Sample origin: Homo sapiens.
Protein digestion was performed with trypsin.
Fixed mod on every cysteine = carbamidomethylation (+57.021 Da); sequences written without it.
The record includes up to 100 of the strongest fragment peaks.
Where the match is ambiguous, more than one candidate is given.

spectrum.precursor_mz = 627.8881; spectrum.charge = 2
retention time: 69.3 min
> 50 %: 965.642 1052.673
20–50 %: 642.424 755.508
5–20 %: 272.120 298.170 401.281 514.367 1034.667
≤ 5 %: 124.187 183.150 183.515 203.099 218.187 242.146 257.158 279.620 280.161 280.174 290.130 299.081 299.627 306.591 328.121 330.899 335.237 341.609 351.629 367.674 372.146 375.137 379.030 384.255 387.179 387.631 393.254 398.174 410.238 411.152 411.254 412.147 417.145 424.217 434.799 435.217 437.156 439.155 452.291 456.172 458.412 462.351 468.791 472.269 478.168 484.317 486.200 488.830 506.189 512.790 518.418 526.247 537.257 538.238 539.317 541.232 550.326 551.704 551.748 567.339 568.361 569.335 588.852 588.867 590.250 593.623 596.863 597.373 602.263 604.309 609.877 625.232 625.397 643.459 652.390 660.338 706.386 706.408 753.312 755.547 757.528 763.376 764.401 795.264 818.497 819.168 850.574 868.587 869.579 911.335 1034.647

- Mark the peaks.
  y3+ +LLR (401.28), y4+ +L (514.37), y5+ +Q (642.42), y6+ +L (755.51), y7+ +I (868.59), y7++ (434.80), y8+ +P (965.64), y9+ +S (1052.67), b2+ +TT (203.10), b3+ +S (290.13), b4+ +P (387.18), y3-NH3+ (384.26), y5-NH3+ (625.40), y9-H2O+ (1034.67), y10-H2O++ (568.36), b3-H2O+ (272.12), internal LQ (242.15), internal SPIL (411.25)

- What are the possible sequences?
  TTSPILQLLLR
Estimated probability: 99%

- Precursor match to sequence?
  The calculated value is m/z 627.8926, and the resulting error is -7.2 ppm.

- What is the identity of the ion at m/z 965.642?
  m/z 965.642 is y8+: the last 8 residues (PILQLLLR), charge 1+.